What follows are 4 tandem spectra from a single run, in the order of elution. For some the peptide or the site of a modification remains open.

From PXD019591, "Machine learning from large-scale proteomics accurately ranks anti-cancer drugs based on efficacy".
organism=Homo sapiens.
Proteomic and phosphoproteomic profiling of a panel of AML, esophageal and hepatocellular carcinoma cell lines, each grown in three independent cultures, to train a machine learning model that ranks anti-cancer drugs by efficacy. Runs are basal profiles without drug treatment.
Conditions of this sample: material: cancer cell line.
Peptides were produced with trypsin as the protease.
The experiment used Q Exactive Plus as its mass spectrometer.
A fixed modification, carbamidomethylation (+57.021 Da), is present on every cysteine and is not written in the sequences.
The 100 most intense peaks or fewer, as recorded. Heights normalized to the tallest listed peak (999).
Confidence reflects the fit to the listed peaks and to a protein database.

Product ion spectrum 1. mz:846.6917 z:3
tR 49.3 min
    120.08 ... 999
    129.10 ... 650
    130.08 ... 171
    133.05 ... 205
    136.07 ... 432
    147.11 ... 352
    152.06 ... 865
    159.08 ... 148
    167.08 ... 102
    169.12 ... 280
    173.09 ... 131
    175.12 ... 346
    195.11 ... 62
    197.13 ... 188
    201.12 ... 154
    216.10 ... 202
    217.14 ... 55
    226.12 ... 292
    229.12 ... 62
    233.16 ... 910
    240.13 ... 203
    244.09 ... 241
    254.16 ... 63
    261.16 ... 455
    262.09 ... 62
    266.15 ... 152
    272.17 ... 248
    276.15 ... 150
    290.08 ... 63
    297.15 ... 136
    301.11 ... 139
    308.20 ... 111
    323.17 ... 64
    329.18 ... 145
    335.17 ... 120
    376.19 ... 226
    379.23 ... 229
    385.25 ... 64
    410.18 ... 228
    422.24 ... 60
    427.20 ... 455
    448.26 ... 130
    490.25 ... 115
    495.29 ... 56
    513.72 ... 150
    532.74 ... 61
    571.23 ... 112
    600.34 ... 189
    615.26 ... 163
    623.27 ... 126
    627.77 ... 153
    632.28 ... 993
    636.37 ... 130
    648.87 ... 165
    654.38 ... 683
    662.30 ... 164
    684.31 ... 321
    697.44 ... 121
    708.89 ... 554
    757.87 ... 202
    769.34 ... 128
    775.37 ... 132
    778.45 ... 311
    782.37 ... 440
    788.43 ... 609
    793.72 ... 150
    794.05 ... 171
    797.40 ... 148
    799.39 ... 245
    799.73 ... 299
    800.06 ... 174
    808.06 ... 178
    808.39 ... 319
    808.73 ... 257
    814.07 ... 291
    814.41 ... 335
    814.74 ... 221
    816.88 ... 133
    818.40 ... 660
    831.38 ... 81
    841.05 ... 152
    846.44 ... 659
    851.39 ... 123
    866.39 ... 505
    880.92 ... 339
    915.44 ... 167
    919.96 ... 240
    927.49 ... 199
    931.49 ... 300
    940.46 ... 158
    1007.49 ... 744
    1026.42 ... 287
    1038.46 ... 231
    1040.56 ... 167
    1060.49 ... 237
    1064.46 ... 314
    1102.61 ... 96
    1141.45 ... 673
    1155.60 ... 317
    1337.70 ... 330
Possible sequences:
1. FLDQGCSS[Phospho]PVLIDCPHPNCNK - high
Molecular formula: C103H161N30O37PS3
Bond coverage: 11 of 20
Cleavage: one end was not made by the enzyme
Fragment annotation: 147.11: y(1), 632.28: y(5), 769.34: y(6), 866.39: y(7), 1026.42: y(8), 513.72: y(8)++, 1141.45: y(9), 571.23: y(9)++, 627.77: y(10)++, 684.31: y(11)++, 782.37: y(13)++, 261.16: b(2), 376.19: b(3), 129.10: y(1)-H2O, 130.08: y(1)-NH3, 615.26: y(5)-NH3, 816.88: y(14)-H3PO4++, 233.16: a(2), 301.11: int(DQG), 120.08: imm(F)

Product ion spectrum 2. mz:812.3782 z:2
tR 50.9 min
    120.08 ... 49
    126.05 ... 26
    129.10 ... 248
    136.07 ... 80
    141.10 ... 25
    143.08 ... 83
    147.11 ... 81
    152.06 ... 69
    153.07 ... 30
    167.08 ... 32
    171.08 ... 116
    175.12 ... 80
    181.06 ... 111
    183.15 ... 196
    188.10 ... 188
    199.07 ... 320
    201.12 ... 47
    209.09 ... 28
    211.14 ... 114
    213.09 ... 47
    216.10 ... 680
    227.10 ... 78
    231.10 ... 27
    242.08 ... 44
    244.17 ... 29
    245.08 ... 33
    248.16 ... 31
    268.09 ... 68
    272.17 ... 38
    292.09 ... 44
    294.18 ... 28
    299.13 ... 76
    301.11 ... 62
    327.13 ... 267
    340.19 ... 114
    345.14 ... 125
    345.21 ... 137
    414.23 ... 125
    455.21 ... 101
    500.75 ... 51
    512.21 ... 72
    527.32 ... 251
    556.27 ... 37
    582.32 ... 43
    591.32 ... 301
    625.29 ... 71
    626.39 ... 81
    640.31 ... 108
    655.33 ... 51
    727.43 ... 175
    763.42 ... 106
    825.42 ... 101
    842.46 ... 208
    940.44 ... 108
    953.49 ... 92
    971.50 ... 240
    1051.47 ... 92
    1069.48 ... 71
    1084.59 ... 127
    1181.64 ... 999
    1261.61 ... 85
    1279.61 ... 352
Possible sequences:
1. NTEPLEDTVLS[Phospho]PTK - high
Molecular formula: C66H111N16O29P
Bond coverage: 10 of 13
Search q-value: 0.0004
Cleavage: one end was not made by the enzyme
Fragment annotation: 147.11: y(1), 248.16: y(2), 345.21: y(3), 512.21: y(4), 625.29: y(5), 825.42: y(7), 940.44: y(8), 1069.48: y(9), 1279.61: y(11), 640.31: y(11)++, 216.10: b(2), 345.14: b(3), 129.10: y(1)-H2O, 414.23: y(4)-H3PO4, 527.32: y(5)-H3PO4, 626.39: y(6)-H3PO4, 727.43: y(7)-H3PO4, 842.46: y(8)-H3PO4, 971.50: y(9)-H3PO4, 1051.47: y(9)-H2O, 1084.59: y(10)-H3PO4, 1181.64: y(11)-H3PO4, 1261.61: y(11)-H2O, 591.32: y(11)-H3PO4++, 199.07: b(2)-NH3, 327.13: b(3)-H2O, 188.10: a(2), 183.15: int(PL-CO), 201.12: int(TV), 209.09: int(EP-H2O), 211.14: int(PL), 213.09: int(TE-H2O), 227.10: int(EP), 231.10: int(TE), 245.08: int(ED), 340.19: int(EPL), 455.21: int(PLED), 655.33: int(PLEDTV)

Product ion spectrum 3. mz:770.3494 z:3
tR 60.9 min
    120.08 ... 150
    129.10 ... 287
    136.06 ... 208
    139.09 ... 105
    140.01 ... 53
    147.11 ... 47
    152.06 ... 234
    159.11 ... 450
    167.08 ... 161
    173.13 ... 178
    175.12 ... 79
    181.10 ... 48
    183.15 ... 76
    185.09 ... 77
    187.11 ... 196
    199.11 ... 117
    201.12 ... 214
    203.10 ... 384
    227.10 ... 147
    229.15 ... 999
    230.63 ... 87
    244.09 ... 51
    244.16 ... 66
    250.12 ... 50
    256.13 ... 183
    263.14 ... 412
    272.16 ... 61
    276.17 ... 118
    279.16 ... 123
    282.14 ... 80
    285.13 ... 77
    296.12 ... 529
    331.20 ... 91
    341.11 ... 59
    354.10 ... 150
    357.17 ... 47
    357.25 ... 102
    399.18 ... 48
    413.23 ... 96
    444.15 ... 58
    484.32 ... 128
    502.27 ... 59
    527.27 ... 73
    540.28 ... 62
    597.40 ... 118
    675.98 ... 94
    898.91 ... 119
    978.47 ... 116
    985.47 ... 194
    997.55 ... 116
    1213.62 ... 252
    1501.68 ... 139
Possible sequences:
1. SVS[Phospho]PESNDSISEELNHFKPI - fairly high
Molecular formula: C96H150N25O39P
Bond coverage: 6 of 19
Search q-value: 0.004
Cleavage: one end was not made by the enzyme
Fragment annotation: 229.15: y(2), 357.25: y(3), 997.55: y(8), 1213.62: y(10), 978.47: y(17)++, 187.11: b(2), 354.10: b(3), 256.13: b(3)-H3PO4, 159.11: a(2), 357.17: int(ELN), 399.18: int(NHF), 413.23: int(HFK), 527.27: int(NHFK), 120.08: imm(F)

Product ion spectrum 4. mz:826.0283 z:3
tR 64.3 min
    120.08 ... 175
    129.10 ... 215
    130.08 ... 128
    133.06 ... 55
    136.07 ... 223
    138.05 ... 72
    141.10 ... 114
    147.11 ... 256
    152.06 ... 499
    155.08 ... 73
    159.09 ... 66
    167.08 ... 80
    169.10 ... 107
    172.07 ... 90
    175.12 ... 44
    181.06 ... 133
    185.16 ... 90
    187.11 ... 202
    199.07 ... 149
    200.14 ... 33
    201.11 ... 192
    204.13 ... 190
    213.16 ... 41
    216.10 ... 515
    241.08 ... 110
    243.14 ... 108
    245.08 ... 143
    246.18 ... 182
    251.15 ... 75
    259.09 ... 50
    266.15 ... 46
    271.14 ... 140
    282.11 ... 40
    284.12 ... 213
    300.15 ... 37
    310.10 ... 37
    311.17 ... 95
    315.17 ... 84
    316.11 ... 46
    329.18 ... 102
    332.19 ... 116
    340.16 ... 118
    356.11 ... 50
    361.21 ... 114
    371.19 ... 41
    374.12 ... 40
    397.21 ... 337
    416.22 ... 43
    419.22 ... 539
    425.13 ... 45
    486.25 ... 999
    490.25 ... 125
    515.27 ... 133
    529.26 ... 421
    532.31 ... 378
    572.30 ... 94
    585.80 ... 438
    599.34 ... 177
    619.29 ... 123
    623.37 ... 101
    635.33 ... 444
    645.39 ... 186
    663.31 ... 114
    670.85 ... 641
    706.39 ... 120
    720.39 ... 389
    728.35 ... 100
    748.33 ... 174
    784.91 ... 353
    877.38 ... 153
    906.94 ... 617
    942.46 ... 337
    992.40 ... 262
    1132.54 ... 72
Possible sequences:
1. SQLSFAEDIS[Phospho]ADEDDQILSQGK - medium
2. SQLS[Phospho]FAEDISADEDDQILSQGK - very low
Fragment annotation, assuming the first: 147.11: y(1), 204.13: y(2), 332.19: y(3), 419.22: y(4), 532.31: y(5), 645.39: y(6), 1132.54: y(10), 216.10: b(2), 329.18: b(3), 416.22: b(4), 129.10: y(1)-H2O, 130.08: y(1)-NH3, 187.11: y(2)-NH3, 315.17: y(3)-NH3, 199.07: b(2)-NH3, 311.17: b(3)-H2O, 316.11: int(AED), 120.08: imm(F)